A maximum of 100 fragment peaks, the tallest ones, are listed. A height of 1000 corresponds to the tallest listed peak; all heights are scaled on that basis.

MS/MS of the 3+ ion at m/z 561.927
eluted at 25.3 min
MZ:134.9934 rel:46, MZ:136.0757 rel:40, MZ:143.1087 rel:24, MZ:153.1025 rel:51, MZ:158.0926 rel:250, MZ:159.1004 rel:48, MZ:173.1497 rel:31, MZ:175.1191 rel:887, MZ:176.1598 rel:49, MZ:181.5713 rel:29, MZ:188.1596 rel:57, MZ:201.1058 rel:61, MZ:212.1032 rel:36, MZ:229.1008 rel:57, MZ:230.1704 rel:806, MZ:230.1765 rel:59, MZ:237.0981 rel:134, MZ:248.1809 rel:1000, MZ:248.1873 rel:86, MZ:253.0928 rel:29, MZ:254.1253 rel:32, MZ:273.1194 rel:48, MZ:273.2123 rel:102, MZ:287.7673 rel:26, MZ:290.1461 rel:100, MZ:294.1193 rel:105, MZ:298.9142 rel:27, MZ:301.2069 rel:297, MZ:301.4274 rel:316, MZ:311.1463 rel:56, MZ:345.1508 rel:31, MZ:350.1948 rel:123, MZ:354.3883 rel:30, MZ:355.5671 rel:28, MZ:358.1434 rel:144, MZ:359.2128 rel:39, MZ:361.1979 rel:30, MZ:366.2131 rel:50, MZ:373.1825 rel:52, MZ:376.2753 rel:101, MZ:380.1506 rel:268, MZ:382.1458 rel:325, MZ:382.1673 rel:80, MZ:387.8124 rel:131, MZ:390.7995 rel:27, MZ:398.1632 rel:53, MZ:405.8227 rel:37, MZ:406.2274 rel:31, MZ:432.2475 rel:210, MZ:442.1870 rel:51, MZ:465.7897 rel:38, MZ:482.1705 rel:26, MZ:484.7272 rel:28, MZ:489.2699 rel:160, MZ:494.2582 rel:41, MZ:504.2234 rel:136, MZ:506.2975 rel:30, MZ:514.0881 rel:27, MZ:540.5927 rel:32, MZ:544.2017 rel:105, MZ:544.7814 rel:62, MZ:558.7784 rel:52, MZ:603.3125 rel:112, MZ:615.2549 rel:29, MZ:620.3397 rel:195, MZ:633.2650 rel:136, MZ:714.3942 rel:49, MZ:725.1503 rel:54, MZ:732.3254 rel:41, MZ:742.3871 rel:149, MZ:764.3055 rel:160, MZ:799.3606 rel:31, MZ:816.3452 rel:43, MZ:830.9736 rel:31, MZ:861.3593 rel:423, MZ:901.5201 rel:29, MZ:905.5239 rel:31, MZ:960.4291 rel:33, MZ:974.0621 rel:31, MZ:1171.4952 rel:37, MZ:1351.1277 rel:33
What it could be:
  (+229.16)-AMGNRPMEM(+15.99)MDR - 0.75
  (+229.16)-AMGNRPMEMM(+15.99)DR - 0.20
Ion assignments (first sequence): [(158.09, "y1-NH3"), (175.12, "y1"), (230.17, "tag ion"), (273.12, "y2-NH3"), (273.21, "a1"), (290.15, "y2"), (301.21, "b1"), (358.14, "internal-PME"), (432.25, "b2"), (489.27, "b3"), (494.26, "b7++"), (504.22, "y4-CH4SO"), (540.59, "p-CH4SO+++"), (558.78, "b8++"), (603.31, "b4"), (633.27, "y5-CH4SO"), (742.39, "b5-NH3"), (764.31, "y6-CH4SO"), (861.36, "y7-CH4SO")]

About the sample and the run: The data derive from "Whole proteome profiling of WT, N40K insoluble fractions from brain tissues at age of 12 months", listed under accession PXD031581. The sample was sourced from Mus musculus. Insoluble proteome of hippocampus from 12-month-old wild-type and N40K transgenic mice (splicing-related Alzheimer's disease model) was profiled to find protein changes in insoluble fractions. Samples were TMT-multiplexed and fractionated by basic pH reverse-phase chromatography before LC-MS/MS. Experimental condition: run type: fraction series; material: hippocampus; time: 12 months of age; extract: RIPA-insoluble fraction (8 M urea, 2% SDS); tmt mix: wild type and N40K transgenic; fraction: 36. Digestion protease: trypsin. Acquired on Q Exactive HF with HCD.